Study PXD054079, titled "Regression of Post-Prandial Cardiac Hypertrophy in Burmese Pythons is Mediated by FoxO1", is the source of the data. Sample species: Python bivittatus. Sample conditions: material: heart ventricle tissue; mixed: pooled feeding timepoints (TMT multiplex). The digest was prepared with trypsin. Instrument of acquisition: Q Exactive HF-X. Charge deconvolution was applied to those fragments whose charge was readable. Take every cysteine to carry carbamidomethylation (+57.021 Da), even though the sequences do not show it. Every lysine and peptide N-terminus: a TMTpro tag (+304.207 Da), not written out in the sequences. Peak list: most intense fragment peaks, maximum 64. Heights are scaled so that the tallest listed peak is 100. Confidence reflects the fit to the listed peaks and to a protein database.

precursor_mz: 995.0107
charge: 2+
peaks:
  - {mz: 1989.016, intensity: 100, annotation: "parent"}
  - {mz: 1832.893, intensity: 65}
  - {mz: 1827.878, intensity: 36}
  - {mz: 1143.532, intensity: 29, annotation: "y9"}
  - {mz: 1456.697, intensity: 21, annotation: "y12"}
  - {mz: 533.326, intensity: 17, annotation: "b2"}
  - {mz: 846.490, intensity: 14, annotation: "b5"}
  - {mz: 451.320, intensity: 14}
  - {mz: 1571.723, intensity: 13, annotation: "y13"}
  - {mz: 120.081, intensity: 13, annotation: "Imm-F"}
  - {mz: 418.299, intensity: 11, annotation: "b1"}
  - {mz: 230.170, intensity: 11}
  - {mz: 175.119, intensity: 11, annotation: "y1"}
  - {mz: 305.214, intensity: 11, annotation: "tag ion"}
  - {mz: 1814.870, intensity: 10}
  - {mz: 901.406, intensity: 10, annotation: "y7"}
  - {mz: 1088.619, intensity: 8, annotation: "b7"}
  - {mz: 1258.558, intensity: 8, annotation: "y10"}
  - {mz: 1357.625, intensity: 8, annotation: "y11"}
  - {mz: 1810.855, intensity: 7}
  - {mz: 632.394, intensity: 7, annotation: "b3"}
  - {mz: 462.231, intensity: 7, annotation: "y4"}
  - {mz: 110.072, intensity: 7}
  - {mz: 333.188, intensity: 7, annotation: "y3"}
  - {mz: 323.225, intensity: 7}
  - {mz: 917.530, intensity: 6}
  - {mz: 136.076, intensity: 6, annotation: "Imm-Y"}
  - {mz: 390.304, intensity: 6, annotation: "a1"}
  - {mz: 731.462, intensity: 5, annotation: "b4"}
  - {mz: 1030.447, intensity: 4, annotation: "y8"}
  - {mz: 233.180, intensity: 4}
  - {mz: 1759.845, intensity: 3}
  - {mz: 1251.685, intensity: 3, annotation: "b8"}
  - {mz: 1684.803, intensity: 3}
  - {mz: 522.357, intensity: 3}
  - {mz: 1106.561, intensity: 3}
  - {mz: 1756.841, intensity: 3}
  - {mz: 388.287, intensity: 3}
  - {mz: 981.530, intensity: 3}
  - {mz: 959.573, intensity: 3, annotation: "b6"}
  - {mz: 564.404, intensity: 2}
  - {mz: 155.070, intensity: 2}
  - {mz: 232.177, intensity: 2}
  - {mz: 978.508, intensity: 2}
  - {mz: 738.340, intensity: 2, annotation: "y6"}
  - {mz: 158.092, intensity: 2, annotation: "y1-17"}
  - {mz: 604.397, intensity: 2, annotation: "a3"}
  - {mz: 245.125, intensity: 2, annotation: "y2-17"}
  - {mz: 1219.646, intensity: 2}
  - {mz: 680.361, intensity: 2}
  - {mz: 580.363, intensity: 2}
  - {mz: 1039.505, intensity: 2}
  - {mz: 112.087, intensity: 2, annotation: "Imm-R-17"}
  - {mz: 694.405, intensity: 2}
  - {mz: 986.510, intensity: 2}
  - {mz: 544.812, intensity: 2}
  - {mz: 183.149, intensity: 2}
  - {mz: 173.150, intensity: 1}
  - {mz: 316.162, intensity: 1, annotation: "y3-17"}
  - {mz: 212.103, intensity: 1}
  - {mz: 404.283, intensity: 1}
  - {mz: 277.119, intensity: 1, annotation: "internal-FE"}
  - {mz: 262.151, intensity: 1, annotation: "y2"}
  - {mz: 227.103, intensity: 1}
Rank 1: LDVVDLEYFEEASR
Chance of being right: 0.99
Molecular formula: C83[13C]7H138N18[15N]2O30; Monoisotopic mass: 1988.0063 Da; Error: +0.3 ppm; Matched intensity: 61%; From protein: Bile acid-CoA:amino acid N-acyltransferase isoform X2 (BAAT, A0A9F3VZG4); Protein positions: 202-215; Neutral mass: 1988.007 Da; Order taken from the database: F9-E10